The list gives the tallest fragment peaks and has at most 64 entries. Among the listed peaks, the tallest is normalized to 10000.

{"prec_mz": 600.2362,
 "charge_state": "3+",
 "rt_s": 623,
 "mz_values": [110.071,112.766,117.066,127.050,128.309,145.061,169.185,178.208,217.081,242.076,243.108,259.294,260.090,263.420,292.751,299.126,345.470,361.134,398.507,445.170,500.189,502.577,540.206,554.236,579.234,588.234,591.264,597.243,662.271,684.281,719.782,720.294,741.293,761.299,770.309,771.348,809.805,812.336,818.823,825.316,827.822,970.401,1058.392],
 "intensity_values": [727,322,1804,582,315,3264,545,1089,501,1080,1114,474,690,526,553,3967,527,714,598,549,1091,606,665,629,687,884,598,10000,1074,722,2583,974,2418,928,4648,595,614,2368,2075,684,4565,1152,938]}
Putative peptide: GSDTDSEHSAAGSPPC(+57.02)HS
Conf.: very high, 99%
Lower-ranked matches: -
Monoisotopic mass: 1797.6860 Da | Error: +0.4 ppm | Intensity explained: 83% | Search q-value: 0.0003
Marked peaks:
* 243.108 = y2
* 500.189 = y4
* 597.243 = y5
* 299.126 = y5 2+
* 684.281 = y6
* 741.293 = y7
* 812.336 = y8
* 970.401 = y10
* 554.236 = y11 2+
* 662.271 = y13 2+
* 719.782 = y14 2+
* 770.309 = y15 2+
* 827.822 = y16 2+
* 145.061 = b2
* 260.090 = b3
* 361.134 = b4
* 1058.392 = b11
* 579.234 = y5-H2O
* 761.299 = y15-H2O 2+
* 818.823 = y16-H2O 2+
* 127.050 = b2-H2O
* 242.076 = b3-H2O
* 117.066 = a2
* 217.081 = internal DT
* 110.071 = imm H
* 720.294 = y14 2+ iso1

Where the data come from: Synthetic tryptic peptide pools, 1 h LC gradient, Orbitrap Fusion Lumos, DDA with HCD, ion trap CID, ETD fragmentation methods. Sample conditions: run type: standard; material: synthetic tryptic peptide pool. Tandem mass spectra were obtained by HCD. The sample consists of synthetic peptides.